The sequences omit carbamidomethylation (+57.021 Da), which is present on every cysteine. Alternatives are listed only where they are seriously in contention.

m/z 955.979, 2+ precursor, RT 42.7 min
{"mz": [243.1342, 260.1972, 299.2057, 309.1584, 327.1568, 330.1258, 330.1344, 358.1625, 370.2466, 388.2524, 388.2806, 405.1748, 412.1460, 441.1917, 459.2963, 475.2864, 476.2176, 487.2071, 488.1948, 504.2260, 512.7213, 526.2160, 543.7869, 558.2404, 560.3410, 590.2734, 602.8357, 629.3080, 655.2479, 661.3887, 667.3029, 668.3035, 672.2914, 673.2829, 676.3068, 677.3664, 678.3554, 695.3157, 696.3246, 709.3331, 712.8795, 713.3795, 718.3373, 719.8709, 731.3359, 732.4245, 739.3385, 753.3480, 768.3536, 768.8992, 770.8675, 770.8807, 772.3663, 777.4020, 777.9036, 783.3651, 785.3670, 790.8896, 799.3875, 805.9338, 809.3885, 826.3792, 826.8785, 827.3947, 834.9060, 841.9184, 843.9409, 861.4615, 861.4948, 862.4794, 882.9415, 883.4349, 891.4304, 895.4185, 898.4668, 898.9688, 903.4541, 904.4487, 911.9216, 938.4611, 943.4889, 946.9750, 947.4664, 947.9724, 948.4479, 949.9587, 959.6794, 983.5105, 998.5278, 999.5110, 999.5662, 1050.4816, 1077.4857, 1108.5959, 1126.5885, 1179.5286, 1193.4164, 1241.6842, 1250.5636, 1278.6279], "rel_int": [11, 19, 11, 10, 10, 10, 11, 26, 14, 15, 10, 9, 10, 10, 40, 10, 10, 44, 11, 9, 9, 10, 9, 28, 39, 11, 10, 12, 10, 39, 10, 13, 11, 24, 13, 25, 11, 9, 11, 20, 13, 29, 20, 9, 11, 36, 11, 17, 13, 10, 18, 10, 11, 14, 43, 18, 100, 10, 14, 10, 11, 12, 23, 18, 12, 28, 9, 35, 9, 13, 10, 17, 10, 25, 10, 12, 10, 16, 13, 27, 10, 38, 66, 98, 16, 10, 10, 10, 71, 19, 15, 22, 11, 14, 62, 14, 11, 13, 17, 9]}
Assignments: y(2) +LK = 260.20, y(3) +Q = 388.25, y(4) +A = 459.30, y(5) +T = 560.34, y(6) +T = 661.39, y(7) +A = 732.42, y(8) +E = 861.46, y(9) +H = 998.53, y(10) +Q = 1126.59, y(12)++ +NL = 677.37, y(13)++ +A = 712.88, y(14)++ +E = 777.40, y(15)++ +E = 841.92, y(16)++ +L = 898.47, b(3) +DLE = 358.16, b(4) +E = 487.21, b(5) +A = 558.24, b(6) +N = 672.29, b(7) +L = 785.37, b(9) +QH = 1050.48, b(10) +E = 1179.53, b(10)++ = 590.27, b(11) +A = 1250.56, b(12)++ +T = 676.31, b(15)++ +TAQ = 826.38, y(3)-H2O = 370.25, y(10)-H2O = 1108.60, y(14)-NH3++ = 768.90, b(6)-NH3 = 655.25, b(7)-NH3 = 768.35, b(8)-H2O = 895.42, b(12)-H2O++ = 667.30, b(14)-H2O++ = 753.35, parent-H2O++ = 946.98, parent-NH3++ = 947.47, int(LE) = 243.13, b(15)++ iso1 = 826.88, y(16)++ iso1 = 898.97, parent-NH3++ iso1 = 947.97
Best match: DLEEANLQHEATTAQLK, very strong
Modified residues: none; Molecular formula: C80H131N23O31; Monoisotopic mass: 1909.9381 Da; Matched intensity: 58%; Bonds covered: 15 of 16; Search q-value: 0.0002

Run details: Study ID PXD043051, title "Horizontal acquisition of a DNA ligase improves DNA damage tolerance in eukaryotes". Origin (species): Adineta vaga. The sample: material: whole animal soluble protein extract. The protease used was trypsin. Instrument: timsTOF Pro.